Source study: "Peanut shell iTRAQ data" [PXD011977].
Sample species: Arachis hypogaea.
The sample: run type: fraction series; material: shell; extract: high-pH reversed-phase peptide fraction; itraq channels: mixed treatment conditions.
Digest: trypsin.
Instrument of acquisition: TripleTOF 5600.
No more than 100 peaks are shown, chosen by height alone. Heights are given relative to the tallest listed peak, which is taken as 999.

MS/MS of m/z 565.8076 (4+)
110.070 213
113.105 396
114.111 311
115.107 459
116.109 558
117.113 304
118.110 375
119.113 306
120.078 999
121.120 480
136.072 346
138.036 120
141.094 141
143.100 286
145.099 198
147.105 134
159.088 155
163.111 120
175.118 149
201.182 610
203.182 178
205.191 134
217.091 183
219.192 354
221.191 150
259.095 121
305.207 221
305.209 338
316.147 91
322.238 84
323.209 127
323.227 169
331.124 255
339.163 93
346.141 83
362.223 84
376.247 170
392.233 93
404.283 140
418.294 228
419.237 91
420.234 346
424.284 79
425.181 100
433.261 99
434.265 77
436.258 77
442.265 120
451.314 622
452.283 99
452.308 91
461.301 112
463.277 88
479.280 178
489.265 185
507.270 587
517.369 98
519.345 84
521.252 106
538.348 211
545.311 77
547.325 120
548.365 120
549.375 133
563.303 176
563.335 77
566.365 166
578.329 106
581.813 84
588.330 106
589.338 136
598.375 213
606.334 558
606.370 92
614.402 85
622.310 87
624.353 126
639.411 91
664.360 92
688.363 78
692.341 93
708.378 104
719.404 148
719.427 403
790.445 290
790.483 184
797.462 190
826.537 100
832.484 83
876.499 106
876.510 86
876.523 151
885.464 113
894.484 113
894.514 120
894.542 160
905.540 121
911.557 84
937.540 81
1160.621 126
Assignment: [iTRAQ8plex]-DSVLAFSENVPGTTSK[iTRAQ8plex] (confidence 99%)
Modified residues: an iTRAQ 8-plex tag on the N-terminus and an iTRAQ 8-plex tag on K16; Calculated mass: 2259.2208 Da; Precursor mass error: -8.6 ppm; Share of listed intensity explained: 41%; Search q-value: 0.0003; Source protein: Band 7 domain-containing protein (Ahy_B03g062618, A0A444ZV91); Residues: 216-231; Neutral mass: 2259.201 Da
Interpreted peaks:
y1 451.31
y2 538.35
y5 797.46
y6 894.51
b1 420.23
b2 507.27
b3 606.33
b4 719.43
b5 790.45
b6 937.54
y6-H2O 876.51
y8-H2O 2+ 545.31
b2-H2O 489.27
b3-H2O 588.33
a2 479.28
internal SEN 331.12
cleaved tag 305.21
reporter 113.11
reporter 114.11
reporter 115.11
reporter 116.11
reporter 117.11
reporter 118.11
reporter 119.11
reporter 121.12